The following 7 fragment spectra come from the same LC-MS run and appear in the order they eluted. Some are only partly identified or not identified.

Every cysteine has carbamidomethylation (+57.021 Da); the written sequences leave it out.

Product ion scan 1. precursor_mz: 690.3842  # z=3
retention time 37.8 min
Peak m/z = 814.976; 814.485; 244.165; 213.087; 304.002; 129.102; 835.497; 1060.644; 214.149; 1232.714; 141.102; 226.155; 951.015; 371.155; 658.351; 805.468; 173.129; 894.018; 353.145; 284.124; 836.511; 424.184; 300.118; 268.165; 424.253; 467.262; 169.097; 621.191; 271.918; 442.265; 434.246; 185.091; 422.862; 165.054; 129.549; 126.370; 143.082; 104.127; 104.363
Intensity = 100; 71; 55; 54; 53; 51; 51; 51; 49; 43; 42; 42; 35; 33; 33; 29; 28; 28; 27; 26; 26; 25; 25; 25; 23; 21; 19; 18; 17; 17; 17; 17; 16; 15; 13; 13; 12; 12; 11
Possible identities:
1. APDSAPVAQATPKPAPKPTPK - 0.90
Fragment annotation:
129.10 → y1-H2O+
141.10 → a2+
169.10 → b2+
185.09 → int PD-CO
213.09 → int PD
226.16 → y2-H2O+
244.17 → y2+
268.17 → int APV
284.12 → b3+
300.12 → int PDS
353.15 → b4-H2O+
371.16 → b4+
424.18 → b5-H2O+
424.25 → y4-H2O+
442.27 → y4+
467.26 → int PVAQA
805.47 → y16-H2O++
814.49 → y16++
835.50 → y8+
951.02 → y19++
1060.64 → y10+
1232.71 → y12+

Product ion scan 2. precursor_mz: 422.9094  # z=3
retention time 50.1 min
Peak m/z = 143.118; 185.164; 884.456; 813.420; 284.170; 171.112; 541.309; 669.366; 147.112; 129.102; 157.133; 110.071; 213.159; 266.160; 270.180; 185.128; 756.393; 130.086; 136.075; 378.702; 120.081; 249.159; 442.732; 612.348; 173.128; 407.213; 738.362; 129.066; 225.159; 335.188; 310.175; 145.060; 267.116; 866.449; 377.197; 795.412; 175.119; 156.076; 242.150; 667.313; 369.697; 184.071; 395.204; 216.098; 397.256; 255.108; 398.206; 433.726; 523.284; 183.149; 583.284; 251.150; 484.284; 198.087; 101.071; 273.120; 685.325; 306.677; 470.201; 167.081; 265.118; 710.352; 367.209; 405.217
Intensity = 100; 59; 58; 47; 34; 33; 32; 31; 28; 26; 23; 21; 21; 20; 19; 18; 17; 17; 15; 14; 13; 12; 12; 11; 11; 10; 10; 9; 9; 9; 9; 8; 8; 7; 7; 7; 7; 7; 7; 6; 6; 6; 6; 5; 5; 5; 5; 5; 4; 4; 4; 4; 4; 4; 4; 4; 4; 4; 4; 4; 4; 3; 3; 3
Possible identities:
1. GLVIAGSGAGSIHK - 0.99
Fragment annotation:
101.07 → int AG-CO
110.07 → imm. H
129.07 → int AG
129.10 → y1-H2O+
130.09 → y1-NH3+
143.12 → a2+
145.06 → int GS
147.11 → y1+
157.13 → int IA-CO
171.11 → b2+
185.13 → int IA
185.16 → int LV-CO
198.09 → int AGS-H2O
213.16 → int LV
216.10 → int AGS
242.15 → int IAG
251.15 → int IH
266.16 → y2-H2O+
270.18 → b3+
273.12 → int AGSG
284.17 → y2+
306.68 → y6++
335.19 → y7++
369.70 → y8-H2O++
378.70 → y8++
395.20 → int GSIH
397.26 → y3+
398.21 → y9-H2O++
407.21 → y9++
433.73 → y10-H2O++
442.73 → y10++
484.28 → y4+
541.31 → y5+
612.35 → y6+
669.37 → y7+
756.39 → y8+
795.41 → y9-H2O+
813.42 → y9+
866.45 → y10-H2O+
884.46 → y10+

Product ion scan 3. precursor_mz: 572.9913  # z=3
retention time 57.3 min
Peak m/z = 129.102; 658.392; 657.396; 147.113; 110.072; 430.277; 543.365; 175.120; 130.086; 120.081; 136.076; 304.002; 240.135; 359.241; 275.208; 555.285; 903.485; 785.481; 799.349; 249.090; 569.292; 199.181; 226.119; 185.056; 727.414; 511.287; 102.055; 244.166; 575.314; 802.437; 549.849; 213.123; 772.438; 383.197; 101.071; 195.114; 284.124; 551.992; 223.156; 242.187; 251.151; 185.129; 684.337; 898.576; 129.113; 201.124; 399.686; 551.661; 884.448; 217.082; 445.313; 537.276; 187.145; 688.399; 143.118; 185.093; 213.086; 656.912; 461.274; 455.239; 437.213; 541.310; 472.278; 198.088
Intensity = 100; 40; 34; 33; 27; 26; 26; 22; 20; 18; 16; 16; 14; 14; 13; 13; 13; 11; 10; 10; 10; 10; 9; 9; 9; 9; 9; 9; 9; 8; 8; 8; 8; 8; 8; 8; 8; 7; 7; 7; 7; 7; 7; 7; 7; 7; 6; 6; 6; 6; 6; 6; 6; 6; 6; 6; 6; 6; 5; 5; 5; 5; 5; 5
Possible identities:
1. M[Oxidation]EQTLSIIKPDAVKK - 0.99
Fragment annotation:
101.07 → imm. Q
102.06 → imm. E
129.10 → y1-H2O+
130.09 → y1-NH3+
147.11 → y1+
213.09 → b2-CH4SO+
223.16 → y4++
249.09 → a2+
275.21 → y2+
445.31 → y4+
549.85 → y10++
551.66 → precursor-CH4SO+++
551.99 → precursor-CH4SO+++ isotope
656.91 → y12++
657.40 → y6+
785.48 → y7+
898.58 → y8+
Likely co-fragmented peptide: QSEKIDDENDLAAIR, 3+, precursor 572.95. Ions: y1+ 175.12, y3+ 359.24, y4+ 430.28, y5+ 543.37, y6+ 658.39

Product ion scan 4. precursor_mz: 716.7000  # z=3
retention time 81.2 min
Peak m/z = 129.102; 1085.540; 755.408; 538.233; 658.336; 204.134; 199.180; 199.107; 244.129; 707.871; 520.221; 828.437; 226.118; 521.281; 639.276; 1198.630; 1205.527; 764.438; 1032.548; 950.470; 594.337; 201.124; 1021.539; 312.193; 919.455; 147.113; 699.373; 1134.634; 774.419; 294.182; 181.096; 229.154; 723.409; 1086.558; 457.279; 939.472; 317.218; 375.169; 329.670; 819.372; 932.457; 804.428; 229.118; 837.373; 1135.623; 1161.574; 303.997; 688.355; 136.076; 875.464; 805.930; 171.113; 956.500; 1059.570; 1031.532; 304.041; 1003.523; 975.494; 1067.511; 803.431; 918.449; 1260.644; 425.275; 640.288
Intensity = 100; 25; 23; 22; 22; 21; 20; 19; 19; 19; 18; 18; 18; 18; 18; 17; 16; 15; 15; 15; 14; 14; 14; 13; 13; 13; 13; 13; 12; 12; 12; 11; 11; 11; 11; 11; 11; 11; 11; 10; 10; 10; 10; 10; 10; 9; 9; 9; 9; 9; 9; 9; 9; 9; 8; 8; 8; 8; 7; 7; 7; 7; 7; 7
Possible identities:
1. MDKYTPTIIEQGIHGM[Oxidation]IGK - 0.99
Fragment annotation:
129.10 → y1-H2O+
136.08 → imm. Y
147.11 → y1+
204.13 → y2+
294.18 → int PTI-H2O
312.19 → int PTI
317.22 → y3+
329.67 → y6++
375.17 → b3+
425.28 → int PTII
457.28 → y5-CH4SO+
520.22 → b4-H2O+
521.28 → y5+
538.23 → b4+
594.34 → y6-CH4SO+
639.28 → b5+
658.34 → y6+
723.41 → y14-CH4SO++
755.41 → y14++
764.44 → y8-CH4SO+
805.93 → y15++
819.37 → b7-H2O+
828.44 → y8+
837.37 → b7+
932.46 → b8-H2O+
939.47 → y9-NH3+
950.47 → b8+
956.50 → y9+
1021.54 → y10-CH4SO+
1085.54 → y10+
1134.63 → y11-CH4SO+
1198.63 → y11+

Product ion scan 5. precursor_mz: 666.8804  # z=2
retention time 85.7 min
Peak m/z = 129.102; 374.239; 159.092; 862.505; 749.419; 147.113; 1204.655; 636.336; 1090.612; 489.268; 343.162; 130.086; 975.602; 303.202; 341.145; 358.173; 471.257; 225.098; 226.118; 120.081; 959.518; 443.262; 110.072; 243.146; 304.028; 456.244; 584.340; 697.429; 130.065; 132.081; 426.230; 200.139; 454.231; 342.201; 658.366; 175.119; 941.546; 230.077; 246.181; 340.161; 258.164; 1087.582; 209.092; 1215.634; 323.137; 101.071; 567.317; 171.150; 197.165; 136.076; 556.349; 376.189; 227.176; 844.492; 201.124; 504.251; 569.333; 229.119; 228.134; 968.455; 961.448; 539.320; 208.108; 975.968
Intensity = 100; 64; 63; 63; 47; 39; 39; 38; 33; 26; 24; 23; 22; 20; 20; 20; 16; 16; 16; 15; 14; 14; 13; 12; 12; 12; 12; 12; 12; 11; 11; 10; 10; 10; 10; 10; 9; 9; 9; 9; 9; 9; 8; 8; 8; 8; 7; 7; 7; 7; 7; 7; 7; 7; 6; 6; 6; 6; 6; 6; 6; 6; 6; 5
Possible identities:
1. KNDILLFDAGVK - 0.99
Fragment annotation:
120.08 → imm. F
129.10 → y1-H2O+
130.09 → y1-NH3+
147.11 → y1+
201.12 → int DI-CO
226.12 → b2-NH3+
227.18 → int IL
228.13 → int AGV
229.12 → int DI
230.08 → int ND
243.15 → b2+
246.18 → y2+
303.20 → y3+
340.16 → b3-H2O+
341.15 → b3-NH3+
342.20 → int DIL
343.16 → int NDI
358.17 → b3+
374.24 → y4+
376.19 → int LFD
443.26 → a4+
454.23 → b4-NH3+
456.24 → int NDIL
471.26 → b4+
489.27 → y5+
556.35 → a5+
567.32 → b5-NH3+
584.34 → b5+
636.34 → y6+
658.37 → precursor-NH3++
697.43 → b6+
749.42 → y7+
844.49 → b7+
862.51 → y8+
959.52 → b8+
1087.58 → b10+
1090.61 → y10+
1204.66 → y11+

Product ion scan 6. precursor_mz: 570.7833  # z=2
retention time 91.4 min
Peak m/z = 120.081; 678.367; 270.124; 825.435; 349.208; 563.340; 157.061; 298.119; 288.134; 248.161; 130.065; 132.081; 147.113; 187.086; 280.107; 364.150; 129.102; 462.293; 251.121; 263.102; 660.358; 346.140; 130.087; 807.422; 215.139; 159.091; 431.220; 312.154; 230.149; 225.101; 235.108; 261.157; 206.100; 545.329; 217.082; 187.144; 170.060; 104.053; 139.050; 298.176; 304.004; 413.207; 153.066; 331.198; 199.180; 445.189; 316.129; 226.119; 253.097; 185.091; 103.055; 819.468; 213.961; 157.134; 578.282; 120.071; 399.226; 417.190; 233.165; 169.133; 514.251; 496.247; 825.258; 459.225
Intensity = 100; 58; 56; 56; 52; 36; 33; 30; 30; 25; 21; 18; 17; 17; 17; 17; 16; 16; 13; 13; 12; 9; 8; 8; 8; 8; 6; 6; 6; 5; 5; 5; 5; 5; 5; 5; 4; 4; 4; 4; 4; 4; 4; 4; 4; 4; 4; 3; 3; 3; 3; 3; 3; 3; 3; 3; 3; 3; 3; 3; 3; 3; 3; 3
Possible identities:
1. EWFDTITTK - 0.99
Fragment annotation:
120.08 → imm. F
129.10 → y1-H2O+
130.09 → y1-NH3+
147.11 → y1+
159.09 → imm. W
187.14 → int TI-CO
215.14 → int TI
217.08 → int DT
230.15 → y2-H2O+
235.11 → int FD-CO
248.16 → y2+
263.10 → int FD
288.13 → a2+
298.12 → b2-H2O+
316.13 → b2+
331.20 → y3-H2O+
346.14 → int FDT-H2O
349.21 → y3+
364.15 → int FDT
445.19 → b3-H2O+
462.29 → y4+
545.33 → y5-H2O+
563.34 → y5+
660.36 → y6-H2O+
678.37 → y6+
807.42 → y7-H2O+
825.44 → y7+

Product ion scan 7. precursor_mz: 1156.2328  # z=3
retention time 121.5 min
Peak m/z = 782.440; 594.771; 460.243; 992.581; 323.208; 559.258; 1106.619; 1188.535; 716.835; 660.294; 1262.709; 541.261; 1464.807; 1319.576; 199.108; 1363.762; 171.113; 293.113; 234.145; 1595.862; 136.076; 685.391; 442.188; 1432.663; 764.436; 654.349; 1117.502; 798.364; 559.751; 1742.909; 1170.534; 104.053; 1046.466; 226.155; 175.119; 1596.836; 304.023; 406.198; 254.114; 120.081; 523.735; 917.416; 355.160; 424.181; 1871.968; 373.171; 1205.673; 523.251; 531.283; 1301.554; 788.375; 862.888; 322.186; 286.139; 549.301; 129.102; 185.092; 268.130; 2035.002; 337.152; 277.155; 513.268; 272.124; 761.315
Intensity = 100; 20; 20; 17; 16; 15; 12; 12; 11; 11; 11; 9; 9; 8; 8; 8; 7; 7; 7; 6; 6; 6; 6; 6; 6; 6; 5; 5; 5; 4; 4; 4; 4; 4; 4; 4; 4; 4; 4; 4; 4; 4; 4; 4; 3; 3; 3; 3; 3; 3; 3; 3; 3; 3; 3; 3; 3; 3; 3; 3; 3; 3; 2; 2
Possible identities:
1. TPSSSVTQEEAAMLYEFMTTGVNPLPPKPESK - 0.80
2. PTSSSVTQEEAAMLYEFMTTGVNPLPPKPESK - 0.15
The order of two neighbouring residues is in doubt.
Fragment annotation, assuming the first:
104.05 → imm. M
120.08 → imm. F
129.10 → y1-H2O+
136.08 → imm. Y
171.11 → a2+
185.09 → int PS
199.11 → b2+
226.16 → int PK
234.15 → y2+
254.11 → int PSS-H2O
268.13 → b3-H2O+
272.12 → int PSS
277.16 → int LY
286.14 → b3+
293.11 → int YE
323.21 → int PPK
355.16 → b4-H2O+
373.17 → b4+
406.20 → int LYE
442.19 → b5-H2O+
460.24 → y4+
541.26 → b6-H2O+
549.30 → int PPKPE
685.39 → y6+
764.44 → y7-H2O+
782.44 → y7+
788.38 → b8+
917.42 → b9+
992.58 → y9+
1046.47 → b10+
1106.62 → y10+
1117.50 → b11+
1170.53 → b12-H2O+
1188.54 → b12+
1205.67 → y11+
1262.71 → y12+
1301.55 → b13-H2O+
1319.58 → b13+
1363.76 → y13+
1432.66 → b14+
1464.81 → y14+
1595.86 → y15+
1742.91 → y16+
1871.97 → y17+
2035.00 → y18+

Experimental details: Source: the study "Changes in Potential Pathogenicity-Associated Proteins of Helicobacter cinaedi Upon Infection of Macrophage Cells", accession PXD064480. The biological source of the sample is Helicobacter cinaedi CCUG 18818 = ATCC BAA-847. Proteome of Helicobacter cinaedi strain BAA-847 was profiled under standard culture conditions and after 24 h infection of M1-type macrophages derived from donor blood, to find proteins linked to pathogenicity and foam cell formation. Sample conditions: strain: ATCC BAA-847. Digestion protease: trypsin. The instrument in this experiment was Q Exactive HF.